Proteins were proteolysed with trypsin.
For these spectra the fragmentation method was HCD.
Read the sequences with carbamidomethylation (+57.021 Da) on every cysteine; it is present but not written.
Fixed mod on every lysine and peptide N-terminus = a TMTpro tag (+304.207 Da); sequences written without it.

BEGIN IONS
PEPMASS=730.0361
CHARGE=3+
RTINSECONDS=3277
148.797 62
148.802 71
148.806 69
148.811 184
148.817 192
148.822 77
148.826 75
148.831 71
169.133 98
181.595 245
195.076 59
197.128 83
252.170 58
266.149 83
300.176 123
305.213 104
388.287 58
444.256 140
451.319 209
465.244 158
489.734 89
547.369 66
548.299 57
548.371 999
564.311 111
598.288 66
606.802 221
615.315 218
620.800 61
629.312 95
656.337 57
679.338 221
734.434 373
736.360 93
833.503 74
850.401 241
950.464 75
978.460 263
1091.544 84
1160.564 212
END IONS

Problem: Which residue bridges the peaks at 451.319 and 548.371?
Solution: The residue matching the gap of 97.052 is proline (P), residue mass 97.053.

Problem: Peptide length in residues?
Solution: The peptide is 14 residues long.

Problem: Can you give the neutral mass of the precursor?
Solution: 2187.086 Da, which is the difference m/z − 1.00728 multiplied by 3.

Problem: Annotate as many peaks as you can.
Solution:
169.133 int(PV-CO)
197.128 int(PV)
305.213 cleaved tag
451.319 y1
465.244 b1
548.371 y2
564.311 b2
679.338 b3
734.434 y4
736.360 b4
833.503 y5
850.401 b5
950.464 a6
978.460 b6
1091.544 b7
1160.564 b8-H3PO4

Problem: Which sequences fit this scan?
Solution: CVDGNQLS[Phospho]PVGEPK
Certainty: near certain

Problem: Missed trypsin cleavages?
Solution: The peptide contains none.

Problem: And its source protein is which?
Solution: Liprin-beta-2 (Ppfibp2, O35711), residues 398 to 411.